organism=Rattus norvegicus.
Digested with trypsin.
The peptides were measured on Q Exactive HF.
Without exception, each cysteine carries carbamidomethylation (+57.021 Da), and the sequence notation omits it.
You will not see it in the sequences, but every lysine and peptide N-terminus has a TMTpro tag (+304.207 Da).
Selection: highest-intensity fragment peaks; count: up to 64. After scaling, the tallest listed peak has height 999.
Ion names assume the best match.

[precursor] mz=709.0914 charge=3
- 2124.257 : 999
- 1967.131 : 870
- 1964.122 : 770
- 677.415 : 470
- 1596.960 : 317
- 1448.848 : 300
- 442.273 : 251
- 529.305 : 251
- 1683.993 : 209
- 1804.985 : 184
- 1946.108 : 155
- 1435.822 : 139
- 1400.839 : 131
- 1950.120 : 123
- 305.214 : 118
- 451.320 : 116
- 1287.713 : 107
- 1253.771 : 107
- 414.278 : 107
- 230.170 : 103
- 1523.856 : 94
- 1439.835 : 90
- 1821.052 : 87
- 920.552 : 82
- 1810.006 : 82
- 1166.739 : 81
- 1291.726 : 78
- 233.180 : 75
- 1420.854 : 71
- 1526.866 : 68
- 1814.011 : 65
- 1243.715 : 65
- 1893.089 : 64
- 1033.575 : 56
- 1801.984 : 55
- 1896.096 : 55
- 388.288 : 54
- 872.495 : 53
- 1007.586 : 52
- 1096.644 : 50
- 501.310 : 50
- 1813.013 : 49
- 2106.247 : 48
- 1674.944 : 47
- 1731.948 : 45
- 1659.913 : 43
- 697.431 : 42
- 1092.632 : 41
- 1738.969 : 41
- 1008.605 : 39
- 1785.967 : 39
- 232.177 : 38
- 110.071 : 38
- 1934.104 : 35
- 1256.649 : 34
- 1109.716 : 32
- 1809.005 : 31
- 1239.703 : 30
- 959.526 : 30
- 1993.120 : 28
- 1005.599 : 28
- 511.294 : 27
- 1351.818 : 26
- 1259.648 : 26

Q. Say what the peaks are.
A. y1 +K at 451.320, y3 +PE at 677.415, y4 +K at 1109.716, y5 +G at 1166.739, y6 +S at 1253.771, y7 +F at 1400.839, y9 +PV at 1596.960, y10 +S at 1683.993, b1 +H at 442.273, b2 +S at 529.305, b5 +PVF at 872.495, b6 +S at 959.526, b8 +GK at 1448.848, b10 +PE at 1674.944, b2-H2O at 511.294, a1 at 414.278, a2 at 501.310, a8 at 1420.854, PVFSGK internal at 920.552, immonium H at 110.071, tag ion at 305.214

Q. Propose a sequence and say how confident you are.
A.
  HSPVFSGKPEK, secure

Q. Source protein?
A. Ankyrin 2 (Ank2, F1M5N3), residues 1823 to 1833; number of other genes with the same peptide: 1.

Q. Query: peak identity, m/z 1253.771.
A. The signal at m/z 1253.771 corresponds to y6, namely the last 6 residues (SGKPEK), charge 1+.

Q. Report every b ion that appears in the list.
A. b1, b2, b5, b6, b8 and b10.

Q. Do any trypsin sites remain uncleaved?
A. Zero.